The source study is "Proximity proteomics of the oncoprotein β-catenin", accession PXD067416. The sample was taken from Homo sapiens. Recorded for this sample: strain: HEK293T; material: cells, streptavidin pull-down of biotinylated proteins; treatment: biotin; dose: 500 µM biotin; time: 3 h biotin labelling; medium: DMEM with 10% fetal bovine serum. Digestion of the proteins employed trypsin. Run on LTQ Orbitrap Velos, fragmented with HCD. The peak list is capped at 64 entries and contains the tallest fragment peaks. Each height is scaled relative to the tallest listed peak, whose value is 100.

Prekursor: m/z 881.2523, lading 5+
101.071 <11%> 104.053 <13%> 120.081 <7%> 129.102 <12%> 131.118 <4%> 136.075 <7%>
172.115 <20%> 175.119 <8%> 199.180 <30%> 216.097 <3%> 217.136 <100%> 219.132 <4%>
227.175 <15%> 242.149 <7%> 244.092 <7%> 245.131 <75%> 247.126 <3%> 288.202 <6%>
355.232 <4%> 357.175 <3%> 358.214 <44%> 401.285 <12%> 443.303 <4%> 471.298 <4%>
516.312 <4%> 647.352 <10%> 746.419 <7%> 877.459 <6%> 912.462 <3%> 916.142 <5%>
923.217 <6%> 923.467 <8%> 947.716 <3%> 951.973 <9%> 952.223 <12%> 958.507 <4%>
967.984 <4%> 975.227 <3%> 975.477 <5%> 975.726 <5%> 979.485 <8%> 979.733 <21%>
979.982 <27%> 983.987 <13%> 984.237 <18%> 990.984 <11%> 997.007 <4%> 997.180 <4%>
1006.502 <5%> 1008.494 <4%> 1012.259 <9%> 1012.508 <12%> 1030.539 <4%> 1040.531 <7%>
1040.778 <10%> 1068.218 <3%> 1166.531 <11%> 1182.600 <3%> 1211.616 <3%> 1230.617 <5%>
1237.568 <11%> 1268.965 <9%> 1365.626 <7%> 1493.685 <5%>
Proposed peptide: MILIQDGSQNTNVDKPLRIIGDPYKVQQAC[Carbamidomethyl]EMVMDILR
Probability correct: 0.90
Formula: C189H317N53O59S4
Precursor mass error: -1.5 ppm
Share of listed intensity explained: 61%
Cleavages seen: 17 of 37
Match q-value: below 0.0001
From protein: Far upstream element-binding protein 2 (KHSRP, Q92945)
Taxon: Homo sapiens
Precursor neutral mass: 4401.225 Da
Residues the ladder does not order: M1-I2, Q5-D14, K15-D22, P23-V26
Peaks accounted for: 101.07 [imm. Q]; 104.05 [imm. M]; 136.08 [imm. Y]; 175.12 [y1]; 199.18 [internal IL-CO]; 216.10 [internal SQ]; 217.14 [a2]; 227.18 [internal IL]; 242.15 [internal IQ]; 244.09 [internal QD]; 245.13 [b2]; 288.20 [y2]; 355.23 [internal LIQ]; 357.18 [internal IQD]; 358.21 [b3]; 401.29 [y3]; 443.30 [a4]; 471.30 [b4]; 516.31 [y4]; 647.35 [y5]; 746.42 [y6]; 877.46 [y7]; 958.51 [y24+++]; 990.98 [y16++]; 1006.50 [y8]; 1166.53 [y9]; 1237.57 [y10]; 1365.63 [y11]; 1493.69 [y12]